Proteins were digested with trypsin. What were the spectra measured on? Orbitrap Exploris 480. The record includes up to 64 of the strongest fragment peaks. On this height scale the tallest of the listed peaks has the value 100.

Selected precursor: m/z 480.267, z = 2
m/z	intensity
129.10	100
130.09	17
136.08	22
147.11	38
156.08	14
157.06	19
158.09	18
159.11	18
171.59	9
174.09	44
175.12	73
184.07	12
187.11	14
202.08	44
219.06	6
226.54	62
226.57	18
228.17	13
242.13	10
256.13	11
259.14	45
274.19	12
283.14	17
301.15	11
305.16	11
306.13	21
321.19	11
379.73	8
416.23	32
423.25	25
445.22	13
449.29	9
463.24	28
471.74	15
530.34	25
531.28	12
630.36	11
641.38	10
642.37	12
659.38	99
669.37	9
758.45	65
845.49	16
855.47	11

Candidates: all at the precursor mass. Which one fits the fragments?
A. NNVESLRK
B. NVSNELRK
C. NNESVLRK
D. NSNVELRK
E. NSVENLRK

NSVENLRK, option E. Matched fragment ions of the b and y series: 3 for A, 5 for B, 3 for C, 6 for D and 9 for E.

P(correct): 0.99
Ions assigned:
* 129.10 = y1-H2O
* 130.09 = y1-NH3
* 147.11 = y1
* 159.11 = internal-SV-CO
* 174.09 = a2
* 184.07 = b2-H2O
* 187.11 = internal-SV
* 202.08 = b2
* 283.14 = b3-H2O
* 301.15 = b3
* 321.19 = y5-H2O^2+
* 379.73 = y6^2+
* 423.25 = y7^2+
* 530.34 = y4
* 641.38 = y5-H2O
* 659.38 = y5
* 758.45 = y6
* 845.49 = y7